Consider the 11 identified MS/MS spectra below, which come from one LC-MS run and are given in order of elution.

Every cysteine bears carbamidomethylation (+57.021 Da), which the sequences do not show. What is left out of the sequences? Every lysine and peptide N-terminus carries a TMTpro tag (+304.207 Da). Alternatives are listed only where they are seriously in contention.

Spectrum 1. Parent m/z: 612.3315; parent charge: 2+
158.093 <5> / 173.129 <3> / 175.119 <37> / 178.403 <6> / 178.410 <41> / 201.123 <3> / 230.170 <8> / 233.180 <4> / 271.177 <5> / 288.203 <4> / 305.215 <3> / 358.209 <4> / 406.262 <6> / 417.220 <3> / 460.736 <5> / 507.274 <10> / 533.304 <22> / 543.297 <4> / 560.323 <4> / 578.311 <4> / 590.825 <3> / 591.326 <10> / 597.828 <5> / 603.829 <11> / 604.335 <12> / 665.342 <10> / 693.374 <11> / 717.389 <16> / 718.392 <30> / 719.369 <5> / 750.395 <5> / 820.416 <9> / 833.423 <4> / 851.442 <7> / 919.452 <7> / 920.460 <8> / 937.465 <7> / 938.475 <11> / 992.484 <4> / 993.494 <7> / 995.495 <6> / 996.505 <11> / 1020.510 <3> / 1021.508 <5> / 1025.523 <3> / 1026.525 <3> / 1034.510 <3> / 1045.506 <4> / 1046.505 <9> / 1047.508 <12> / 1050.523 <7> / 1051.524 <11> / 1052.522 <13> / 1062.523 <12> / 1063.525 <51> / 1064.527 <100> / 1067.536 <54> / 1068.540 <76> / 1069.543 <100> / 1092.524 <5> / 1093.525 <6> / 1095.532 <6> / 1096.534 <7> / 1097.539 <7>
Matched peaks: 175.119 (y1+ +R), 288.203 (y2+ +I), 717.389 (y7+), 507.274 (b2+ +SD), 578.311 (b3+ +A), 665.342 (b4+ +S), 158.093 (y1-NH3+), 271.177 (y2-NH3+), 358.209 (y3-NH3+), 305.215 (whole tag)
Proposed sequence: SDASPSSIR - fairly confident, 90%
Modified residues: only the fixed ones | Precursor error: +0.5 ppm | Intensity explained: 11% | Protein match: DNA replication licensing factor MCM5 (MCM5, P33992) | Measured neutral mass: 1222.648 Da | Residues the ladder does not order: S1-D2, P5-S7

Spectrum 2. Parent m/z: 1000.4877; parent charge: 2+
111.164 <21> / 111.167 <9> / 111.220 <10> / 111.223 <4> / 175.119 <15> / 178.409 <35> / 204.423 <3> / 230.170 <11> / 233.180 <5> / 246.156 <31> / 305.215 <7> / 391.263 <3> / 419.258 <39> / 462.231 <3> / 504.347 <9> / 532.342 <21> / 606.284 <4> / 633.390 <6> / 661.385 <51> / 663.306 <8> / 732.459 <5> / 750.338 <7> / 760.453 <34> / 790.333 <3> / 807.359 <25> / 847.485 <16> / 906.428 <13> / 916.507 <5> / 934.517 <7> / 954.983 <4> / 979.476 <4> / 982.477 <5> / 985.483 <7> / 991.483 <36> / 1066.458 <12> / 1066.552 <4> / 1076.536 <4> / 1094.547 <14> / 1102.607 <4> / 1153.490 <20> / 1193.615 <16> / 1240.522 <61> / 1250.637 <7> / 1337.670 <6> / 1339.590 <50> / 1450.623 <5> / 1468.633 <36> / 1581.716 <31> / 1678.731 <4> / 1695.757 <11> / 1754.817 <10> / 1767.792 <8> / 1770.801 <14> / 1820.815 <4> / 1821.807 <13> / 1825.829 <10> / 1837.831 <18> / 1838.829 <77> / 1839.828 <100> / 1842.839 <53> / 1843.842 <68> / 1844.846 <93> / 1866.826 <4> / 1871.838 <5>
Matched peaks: 175.119 (y1+ +R), 246.156 (y2+ +A), 462.231 (y4+ +SE), 606.284 (y6+ +GS), 663.306 (y7+ +G), 750.338 (y8+ +S), 807.359 (y9+ +G), 906.428 (y10+ +V), 1066.458 (y11+ +C), 1153.490 (y12+ +S), 1240.522 (y13+ +S), 1339.590 (y14+ +V), 1468.633 (y15+ +E), 1581.716 (y16+ +L), 419.258 (b1+ +N), 532.342 (b2+ +L), 661.385 (b3+ +E), 760.453 (b4+ +V), 847.485 (b5+ +S), 934.517 (b6+ +S), 1094.547 (b7+ +C), 1193.615 (b8+ +V), 1250.637 (b9+ +G), 1337.670 (b10+ +S), 1754.817 (b15+), 790.333 (y9-NH3+), 1450.623 (y15-H2O+), 916.507 (b6-H2O+), 1076.536 (b7-H2O+), 391.263 (a1+), 504.347 (a2+), 633.390 (a3+), 732.459 (a4+), 1066.552 (a7+), 991.483 (p-H2O++), 305.215 (whole tag)
Proposed sequence: NLEVSSCVGSGGSSEAR - confident, 99%
Modified residues: only the fixed ones | Precursor error: +0.4 ppm | Intensity explained: 51% | Protein match: 182 kDa tankyrase-1-binding protein (TNKS1BP1, Q9C0C2) | Measured neutral mass: 1998.961 Da | Residues the ladder does not order: G12-S13, S14-E15

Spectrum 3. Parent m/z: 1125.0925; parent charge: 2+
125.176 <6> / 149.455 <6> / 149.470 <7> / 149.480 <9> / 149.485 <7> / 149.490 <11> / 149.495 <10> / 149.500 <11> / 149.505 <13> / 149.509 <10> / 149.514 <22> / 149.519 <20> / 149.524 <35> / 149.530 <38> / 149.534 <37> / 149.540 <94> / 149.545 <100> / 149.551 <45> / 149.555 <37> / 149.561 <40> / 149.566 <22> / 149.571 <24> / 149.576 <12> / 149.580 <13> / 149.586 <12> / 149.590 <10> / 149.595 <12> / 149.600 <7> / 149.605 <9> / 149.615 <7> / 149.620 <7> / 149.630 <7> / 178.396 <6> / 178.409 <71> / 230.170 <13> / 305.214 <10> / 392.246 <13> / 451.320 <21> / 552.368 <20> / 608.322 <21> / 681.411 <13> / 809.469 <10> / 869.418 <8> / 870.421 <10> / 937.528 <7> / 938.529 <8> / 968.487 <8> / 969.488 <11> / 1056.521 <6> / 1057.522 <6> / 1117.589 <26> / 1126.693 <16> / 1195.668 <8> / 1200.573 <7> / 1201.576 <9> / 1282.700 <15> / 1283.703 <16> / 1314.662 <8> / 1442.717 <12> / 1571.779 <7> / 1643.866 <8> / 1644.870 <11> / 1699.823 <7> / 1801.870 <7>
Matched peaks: 451.320 (y1+ +K), 552.368 (y2+ +T), 681.411 (y3+ +E), 809.469 (y4+ +Q), 937.528 (y5+ +Q), 392.246 (b1+ +S), 608.322 (b3+ +TD), 869.418 (b6+ +SSS), 968.487 (b7+ +V), 305.214 (whole tag)
Proposed sequence: STDSSSVSGSLQQETK - fairly confident, 90%
Modified residues: only the fixed ones | Precursor error: +1.1 ppm | Intensity explained: 12% | Protein match: Caspase activity and apoptosis inhibitor 1 (CAAP1, Q9H8G2) | Measured neutral mass: 2248.170 Da | Residues the ladder does not order: T2-D3, S8-L11

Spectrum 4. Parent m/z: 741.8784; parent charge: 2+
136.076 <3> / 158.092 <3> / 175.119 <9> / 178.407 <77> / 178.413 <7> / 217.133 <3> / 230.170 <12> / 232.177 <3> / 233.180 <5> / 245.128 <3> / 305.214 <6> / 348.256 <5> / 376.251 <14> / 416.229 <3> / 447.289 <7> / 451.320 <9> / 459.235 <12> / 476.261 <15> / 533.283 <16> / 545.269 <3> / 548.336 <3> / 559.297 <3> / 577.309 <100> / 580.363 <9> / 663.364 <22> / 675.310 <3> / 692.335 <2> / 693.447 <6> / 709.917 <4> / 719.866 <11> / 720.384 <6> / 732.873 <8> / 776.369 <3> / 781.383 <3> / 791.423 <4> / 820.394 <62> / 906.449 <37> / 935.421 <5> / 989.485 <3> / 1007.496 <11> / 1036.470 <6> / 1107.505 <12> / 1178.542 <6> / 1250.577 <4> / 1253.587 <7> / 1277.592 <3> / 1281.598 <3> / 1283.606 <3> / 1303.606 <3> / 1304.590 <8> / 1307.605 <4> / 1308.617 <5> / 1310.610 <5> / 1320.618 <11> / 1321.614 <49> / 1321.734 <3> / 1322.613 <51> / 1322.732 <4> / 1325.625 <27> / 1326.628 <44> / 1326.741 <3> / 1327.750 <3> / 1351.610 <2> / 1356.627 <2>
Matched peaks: 175.119 (y1+ +R), 476.261 (y4+ +PFG), 577.309 (y5+ +T), 692.335 (y6+ +D), 820.394 (y8+ +GA), 935.421 (y9+ +D), 1036.470 (y10+ +T), 1107.505 (y11+ +A), 376.251 (b1+ +A), 447.289 (b2+ +A), 548.336 (b3+ +T), 663.364 (b4+ +D), 720.384 (b5+ +G), 791.423 (b6+ +A), 906.449 (b7+ +D), 1007.496 (b8+ +T), 158.092 (y1-NH3+), 459.235 (y4-NH3+), 559.297 (y5-H2O+), 675.310 (y6-NH3+), 989.485 (b8-H2O+), 348.256 (a1+), 732.873 (p-H2O++), 217.133 (int PF-CO), 245.128 (int PF), 305.214 (whole tag)
Proposed sequence: AATDGADTPFGR - confident, 99%
Modified residues: only the fixed ones | Precursor error: -0.9 ppm | Intensity explained: 46% | Protein match: RelA-associated inhibitor (PPP1R13L, Q8WUF5) | Measured neutral mass: 1481.742 Da | Residues the ladder does not order: P9-G11

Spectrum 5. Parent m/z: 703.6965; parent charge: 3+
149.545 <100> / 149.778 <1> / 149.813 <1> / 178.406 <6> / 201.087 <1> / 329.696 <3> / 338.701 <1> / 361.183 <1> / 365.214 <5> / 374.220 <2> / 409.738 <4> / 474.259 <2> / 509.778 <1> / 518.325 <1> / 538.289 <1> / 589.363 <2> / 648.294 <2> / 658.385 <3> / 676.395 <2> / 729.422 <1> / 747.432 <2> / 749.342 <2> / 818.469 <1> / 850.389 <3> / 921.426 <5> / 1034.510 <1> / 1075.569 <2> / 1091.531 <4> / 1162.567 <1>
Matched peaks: 361.183 (y3+ +GER), 648.294 (y6+ +GTE), 749.342 (y7+ +T), 850.389 (y8+ +T), 921.426 (y9+ +A), 1034.510 (y10+ +I), 1091.531 (y11+ +G), 1162.567 (y12+ +A), 518.325 (b3+ +AAA), 589.363 (b4+ +A), 676.395 (b5+ +S), 747.432 (b6+ +A), 818.469 (b7+ +A), 1075.569 (b10+ +EAG), 658.385 (b5-H2O+), 729.422 (b6-H2O+)
Proposed sequence: AAAASAAEAGIATTGTEGER - confident, 99%
Modified residues: only the fixed ones | Precursor error: +0.3 ppm | Intensity explained: 21% | Protein match: Isoform Rpn10E of 26S proteasome non-ATPase regulatory subunit 4 (PSMD4, P55036-2) | Measured neutral mass: 2108.068 Da | Residues the ladder does not order: A1-A3, G15-E17, G18-R20

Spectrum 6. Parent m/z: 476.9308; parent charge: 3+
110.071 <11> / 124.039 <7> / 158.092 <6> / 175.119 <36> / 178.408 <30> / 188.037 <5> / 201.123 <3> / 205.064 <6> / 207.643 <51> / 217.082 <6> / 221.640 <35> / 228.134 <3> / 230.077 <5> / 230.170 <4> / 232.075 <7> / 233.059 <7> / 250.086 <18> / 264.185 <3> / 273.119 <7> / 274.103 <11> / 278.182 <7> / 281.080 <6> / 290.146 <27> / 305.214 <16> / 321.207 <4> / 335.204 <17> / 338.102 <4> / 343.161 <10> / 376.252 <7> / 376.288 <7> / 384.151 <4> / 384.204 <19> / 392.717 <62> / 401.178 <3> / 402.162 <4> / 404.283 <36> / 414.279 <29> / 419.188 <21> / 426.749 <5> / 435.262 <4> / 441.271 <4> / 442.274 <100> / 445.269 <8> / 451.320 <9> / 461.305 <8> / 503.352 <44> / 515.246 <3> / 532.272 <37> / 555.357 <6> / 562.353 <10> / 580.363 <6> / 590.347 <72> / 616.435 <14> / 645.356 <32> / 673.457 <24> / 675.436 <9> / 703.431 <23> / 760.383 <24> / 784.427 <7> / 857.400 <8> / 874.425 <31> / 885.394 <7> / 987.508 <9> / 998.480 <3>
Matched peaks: 175.119 (y1+ +R), 290.146 (y2+ +D), 419.188 (y3+ +E), 532.272 (y4+ +L), 645.356 (y5+ +L), 760.383 (y6+ +D), 874.425 (y7+ +N), 987.508 (y8+ +L), 442.274 (b1+ +H), 221.640 (b1++), 555.357 (b2+ +L), 278.182 (b2++), 335.204 (b3++ +N), 784.427 (b4+ +D), 392.717 (b4++), 158.092 (y1-NH3+), 273.119 (y2-NH3+), 401.178 (y3-H2O+), 402.162 (y3-NH3+), 515.246 (y4-NH3+), 857.400 (y7-NH3+), 384.204 (b4-NH3++), 414.279 (a1+), 228.134 (int LN), 230.077 (int ND), 343.161 (int LND), 110.071 (H immonium), 305.214 (whole tag)
Proposed sequence: HLNDLLEDR - confident, 99%
Modified residues: only the fixed ones | Precursor error: +0.9 ppm | Intensity explained: 55% | Measured neutral mass: 1427.771 Da | Residues the ladder does not order: none

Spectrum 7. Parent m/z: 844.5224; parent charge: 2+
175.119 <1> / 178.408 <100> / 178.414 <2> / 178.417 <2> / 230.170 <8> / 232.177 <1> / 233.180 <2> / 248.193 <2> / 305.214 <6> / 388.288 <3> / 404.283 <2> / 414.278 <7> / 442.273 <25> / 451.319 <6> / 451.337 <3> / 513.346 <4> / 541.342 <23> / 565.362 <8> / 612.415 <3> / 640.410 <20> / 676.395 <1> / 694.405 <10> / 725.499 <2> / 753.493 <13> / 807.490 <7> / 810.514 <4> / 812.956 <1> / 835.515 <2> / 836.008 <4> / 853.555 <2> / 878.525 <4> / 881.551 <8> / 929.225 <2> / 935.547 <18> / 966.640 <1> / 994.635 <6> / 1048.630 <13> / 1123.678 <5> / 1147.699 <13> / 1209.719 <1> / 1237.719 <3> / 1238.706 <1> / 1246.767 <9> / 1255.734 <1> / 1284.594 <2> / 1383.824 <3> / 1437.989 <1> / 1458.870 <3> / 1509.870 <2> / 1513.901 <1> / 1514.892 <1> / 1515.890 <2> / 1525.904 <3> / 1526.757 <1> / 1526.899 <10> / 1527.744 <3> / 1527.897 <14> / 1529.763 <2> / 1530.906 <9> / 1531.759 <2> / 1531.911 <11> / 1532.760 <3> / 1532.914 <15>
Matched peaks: 451.319 (y1+ +K), 565.362 (y2+ +N), 694.405 (y3+ +E), 807.490 (y4+ +I), 878.525 (y5+ +A), 935.547 (y6+ +G), 1048.630 (y7+ +L), 1147.699 (y8+ +V), 1246.767 (y9+ +V), 442.273 (b1+ +H), 541.342 (b2+ +V), 640.410 (b3+ +V), 753.493 (b4+ +L), 810.514 (b5+ +G), 881.551 (b6+ +A), 994.635 (b7+ +I), 1123.678 (b8+ +E), 1237.719 (b9+ +N), 676.395 (y3-H2O+), 414.278 (a1+), 513.346 (a2+), 612.415 (a3+), 725.499 (a4+), 853.555 (a6+), 966.640 (a7+), 1209.719 (a9+), 835.515 (p-H2O++), 836.008 (p-NH3++), 305.214 (whole tag)
Proposed sequence: HVVLGAIENK - confident, 99%
Modified residues: only the fixed ones | Precursor error: +1.5 ppm | Intensity explained: 51% | Protein match: N-alpha-acetyltransferase 10 (NAA10, P41227) | Measured neutral mass: 1687.030 Da | Residues the ladder does not order: none

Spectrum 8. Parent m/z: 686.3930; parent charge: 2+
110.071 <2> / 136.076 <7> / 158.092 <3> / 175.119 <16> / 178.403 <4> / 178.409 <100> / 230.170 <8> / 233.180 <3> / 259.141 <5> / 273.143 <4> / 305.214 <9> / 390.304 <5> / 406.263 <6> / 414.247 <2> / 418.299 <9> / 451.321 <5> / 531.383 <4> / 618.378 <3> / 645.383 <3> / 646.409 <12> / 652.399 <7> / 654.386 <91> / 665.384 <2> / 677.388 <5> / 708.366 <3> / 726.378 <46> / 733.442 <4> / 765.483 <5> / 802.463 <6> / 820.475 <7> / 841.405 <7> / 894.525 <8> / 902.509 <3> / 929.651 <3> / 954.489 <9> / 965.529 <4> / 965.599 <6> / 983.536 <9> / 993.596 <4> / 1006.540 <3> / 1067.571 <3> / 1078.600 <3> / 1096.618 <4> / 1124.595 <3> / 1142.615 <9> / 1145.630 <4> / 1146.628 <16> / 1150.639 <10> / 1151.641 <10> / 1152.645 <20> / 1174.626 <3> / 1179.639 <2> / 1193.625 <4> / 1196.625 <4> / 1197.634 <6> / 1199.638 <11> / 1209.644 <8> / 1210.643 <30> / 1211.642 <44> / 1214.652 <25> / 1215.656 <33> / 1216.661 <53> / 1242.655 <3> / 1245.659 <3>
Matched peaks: 175.119 (y1+ +R), 726.378 (y6+), 841.405 (y7+ +D), 954.489 (y8+ +I), 418.299 (b1+ +L), 531.383 (b2+ +I), 646.409 (b3+ +D), 733.442 (b4+ +S), 820.475 (b5+ +S), 983.536 (b6+ +Y), 1096.618 (b7+ +L), 158.092 (y1-NH3+), 259.141 (y2-NH3+), 708.366 (y6-H2O+), 802.463 (b5-H2O+), 965.529 (b6-H2O+), 390.304 (a1+), 677.388 (p-H2O++), 136.076 (Y immonium), 305.214 (whole tag)
Proposed sequence: LIDSSYLTR - confident, 99%
Modified residues: only the fixed ones | Precursor error: -1.1 ppm | Intensity explained: 23% | Protein match: GREB1-like protein (GREB1L, Q9C091) | Measured neutral mass: 1370.771 Da | Residues the ladder does not order: none

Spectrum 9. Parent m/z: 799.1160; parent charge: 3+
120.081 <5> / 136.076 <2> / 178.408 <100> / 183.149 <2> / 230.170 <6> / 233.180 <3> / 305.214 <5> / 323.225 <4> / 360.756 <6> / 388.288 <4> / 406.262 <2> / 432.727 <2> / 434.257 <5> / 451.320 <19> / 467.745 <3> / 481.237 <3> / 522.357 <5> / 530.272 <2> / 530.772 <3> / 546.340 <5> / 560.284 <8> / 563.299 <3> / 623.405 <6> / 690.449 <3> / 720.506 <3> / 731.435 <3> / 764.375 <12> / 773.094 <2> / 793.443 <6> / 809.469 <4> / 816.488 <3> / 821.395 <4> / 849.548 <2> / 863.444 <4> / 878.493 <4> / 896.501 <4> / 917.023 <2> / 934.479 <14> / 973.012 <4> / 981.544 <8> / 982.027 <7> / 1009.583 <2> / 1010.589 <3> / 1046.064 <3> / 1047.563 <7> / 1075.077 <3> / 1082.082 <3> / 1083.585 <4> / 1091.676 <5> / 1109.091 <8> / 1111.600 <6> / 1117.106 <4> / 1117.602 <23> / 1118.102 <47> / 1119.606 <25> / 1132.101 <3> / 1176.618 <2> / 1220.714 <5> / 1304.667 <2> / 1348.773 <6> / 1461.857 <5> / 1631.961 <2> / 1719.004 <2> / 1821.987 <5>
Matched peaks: 451.320 (y1+ +K), 720.506 (y3+ +LR), 360.756 (y3++), 849.548 (y4+ +E), 1091.676 (y6+ +LE), 546.340 (y6++), 1220.714 (y7+ +E), 1348.773 (y8+ +Q), 1461.857 (y9+ +L), 731.435 (y9++), 1631.961 (y11+ +GL), 816.488 (y11++), 1719.004 (y12+ +S), 917.023 (y13++ +N), 981.544 (y14++ +E), 434.257 (b1+ +E), 563.299 (b2+ +E), 764.375 (b4+ +NS), 821.395 (b5+ +G), 934.479 (b6+ +L), 1047.563 (b7+ +L), 1304.667 (b9+ +QE), 973.012 (b14++), 406.262 (a1+), 793.443 (p-NH3+++), 305.214 (whole tag)
Proposed sequence: EENSGLLQELEELRK - confident, 99%
Modified residues: only the fixed ones | Precursor error: +0.4 ppm | Intensity explained: 30% | Protein match: CAP-Gly domain-containing linker protein 1 (CLIP1, P30622) | Measured neutral mass: 2394.326 Da | Residues the ladder does not order: L10-E11, L13-R14

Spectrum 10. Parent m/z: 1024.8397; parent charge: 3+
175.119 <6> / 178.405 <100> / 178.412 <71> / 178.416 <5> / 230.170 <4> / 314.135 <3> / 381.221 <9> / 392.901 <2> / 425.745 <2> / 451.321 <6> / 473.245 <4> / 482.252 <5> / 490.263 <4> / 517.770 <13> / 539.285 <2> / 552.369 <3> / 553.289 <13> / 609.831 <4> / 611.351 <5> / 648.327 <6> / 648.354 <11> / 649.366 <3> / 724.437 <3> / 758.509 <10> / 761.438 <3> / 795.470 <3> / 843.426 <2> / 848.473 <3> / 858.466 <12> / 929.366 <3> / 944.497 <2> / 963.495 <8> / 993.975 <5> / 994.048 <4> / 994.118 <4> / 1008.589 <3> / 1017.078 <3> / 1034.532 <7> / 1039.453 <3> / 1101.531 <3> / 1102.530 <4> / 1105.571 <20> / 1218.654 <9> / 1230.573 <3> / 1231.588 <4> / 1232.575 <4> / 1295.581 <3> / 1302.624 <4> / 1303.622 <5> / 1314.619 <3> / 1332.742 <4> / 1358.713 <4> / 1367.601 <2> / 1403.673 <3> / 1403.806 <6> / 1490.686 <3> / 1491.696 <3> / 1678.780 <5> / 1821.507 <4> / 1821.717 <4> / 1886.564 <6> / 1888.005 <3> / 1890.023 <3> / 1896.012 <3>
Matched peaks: 175.119 (y1+ +R), 490.263 (y4+ +SID), 648.327 (y6+ +SA), 858.466 (y8+ +PI), 648.354 (b3+ +VED), 761.438 (b4+ +L), 848.473 (b5+ +S), 963.495 (b6+ +D), 1034.532 (b7+ +A), 1105.571 (b8+ +A), 1218.654 (b9+ +I), 1101.531 (y10-CH4SO+), 1230.573 (y11-CH4SO+), 1102.530 (y10-CH4SO+ iso1)
Proposed sequence: VEDLSDAAIISTSTAECM[+15.9949]PISASIDR - fairly confident, 90%
Modified residues: oxidation on M18 | Precursor error: +0.3 ppm | Intensity explained: 21% | Protein match: Biorientation of chromosomes in cell division protein 1-like 1 (BOD1L1, Q8NFC6) | Measured neutral mass: 3071.497 Da | Residues the ladder does not order: V1-D3, I10-M18, P19-I20, S21-A22, S23-D25

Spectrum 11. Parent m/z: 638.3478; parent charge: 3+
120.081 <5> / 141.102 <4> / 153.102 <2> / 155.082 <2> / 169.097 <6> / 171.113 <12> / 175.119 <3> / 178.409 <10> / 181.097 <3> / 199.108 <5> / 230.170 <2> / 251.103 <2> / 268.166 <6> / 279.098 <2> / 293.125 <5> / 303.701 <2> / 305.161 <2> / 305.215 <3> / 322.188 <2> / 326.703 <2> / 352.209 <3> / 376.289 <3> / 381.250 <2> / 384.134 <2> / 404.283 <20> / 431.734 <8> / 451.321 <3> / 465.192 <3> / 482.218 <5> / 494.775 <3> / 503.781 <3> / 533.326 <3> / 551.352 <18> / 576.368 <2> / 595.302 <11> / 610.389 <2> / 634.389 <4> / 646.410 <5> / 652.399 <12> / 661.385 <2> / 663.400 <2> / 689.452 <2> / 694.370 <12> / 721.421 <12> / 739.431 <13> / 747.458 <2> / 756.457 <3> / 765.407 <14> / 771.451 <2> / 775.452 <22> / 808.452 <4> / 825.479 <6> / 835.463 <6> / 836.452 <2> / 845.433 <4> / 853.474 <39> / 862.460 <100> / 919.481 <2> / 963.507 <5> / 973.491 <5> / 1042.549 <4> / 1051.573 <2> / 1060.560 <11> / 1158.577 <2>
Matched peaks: 175.119 (y1+ +R), 322.188 (y2+ +F), 482.218 (y3+ +C), 595.302 (y4+ +L), 694.370 (y5+ +V), 765.407 (y6+ +A), 862.460 (y7+ +P), 431.734 (y7++), 963.507 (y8+ +T), 1060.560 (y9+ +P), 404.283 (b1+ +V), 551.352 (b2+ +F), 652.399 (b3+ +T), 739.431 (b4+ +S), 853.474 (b5+ +N), 1051.573 (b7+ +PT), 305.161 (y2-NH3+), 465.192 (y3-NH3+), 845.433 (y7-NH3+), 1042.549 (y9-H2O+), 634.389 (b3-H2O+), 721.421 (b4-H2O+), 835.463 (b5-H2O+), 836.452 (b5-NH3+), 376.289 (a1+), 825.479 (a5+), 141.102 (int PA-CO), 169.097 (int PA), 171.113 (int AV), 181.097 (int PT-H2O), 199.108 (int PT), 268.166 (int PAV), 381.250 (int PAVL), 120.081 (F immonium), 305.215 (whole tag)
Proposed sequence: VFTSNPTPAVLCFR - confident, 99%
Modified residues: only the fixed ones | Precursor error: +0.7 ppm | Intensity explained: 78% | Protein match: F-BAR domain only protein 2 (FCHO2, Q0JRZ9) | Measured neutral mass: 1912.022 Da | Residues the ladder does not order: none

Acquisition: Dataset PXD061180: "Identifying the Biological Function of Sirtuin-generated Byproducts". Sample source (organism): Homo sapiens. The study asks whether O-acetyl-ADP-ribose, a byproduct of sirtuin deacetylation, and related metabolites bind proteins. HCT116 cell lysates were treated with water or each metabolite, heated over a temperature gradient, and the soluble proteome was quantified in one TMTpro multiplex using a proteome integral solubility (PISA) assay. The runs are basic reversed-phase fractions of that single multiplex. Conditions of this sample: strain: HCT116; material: cell lysate; extract: soluble fraction after 48-58 °C heat gradient; multiplexed treatments: water control, O-acetyl-ADP-ribose, ADP-ribose, nicotinamide, NAD, AMP (1 mM each). The proteins had been digested by trypsin. Setup: Orbitrap Fusion Lumos, HCD.